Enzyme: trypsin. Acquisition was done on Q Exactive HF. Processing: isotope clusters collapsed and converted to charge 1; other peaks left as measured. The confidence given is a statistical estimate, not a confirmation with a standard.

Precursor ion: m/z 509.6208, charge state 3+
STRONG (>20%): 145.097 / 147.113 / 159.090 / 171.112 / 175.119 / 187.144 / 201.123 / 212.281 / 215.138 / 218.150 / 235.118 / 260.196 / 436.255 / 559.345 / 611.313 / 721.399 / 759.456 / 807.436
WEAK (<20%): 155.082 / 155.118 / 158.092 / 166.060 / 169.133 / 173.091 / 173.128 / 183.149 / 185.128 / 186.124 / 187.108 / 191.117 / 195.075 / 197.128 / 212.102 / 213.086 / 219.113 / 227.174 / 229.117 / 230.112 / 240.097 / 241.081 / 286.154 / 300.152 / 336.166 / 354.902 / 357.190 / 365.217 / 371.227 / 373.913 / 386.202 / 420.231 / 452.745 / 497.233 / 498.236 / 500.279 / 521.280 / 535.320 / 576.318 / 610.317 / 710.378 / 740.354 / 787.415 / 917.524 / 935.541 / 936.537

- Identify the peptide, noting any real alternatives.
  * ATGKPHTLWVAFAK - 99%

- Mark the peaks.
  147.113 is y1 | 218.150 is y2 | 201.123 is y2-NH3 | 159.090 is immonium W | 721.399 is y6 | 145.097 is a2 | 436.255 is y4 | 365.217 is y3 | 535.320 is y5 | 420.231 is int. GKPH | 173.091 is b2 | 212.102 is b3-H2O | 576.318 is y10-H2O 2+ | 936.537 is y8 13C | 935.541 is y8 | 357.190 is int. WVA | 230.112 is b3 | 155.082 is b2-H2O | 336.166 is int. PHT | 917.524 is y8-H2O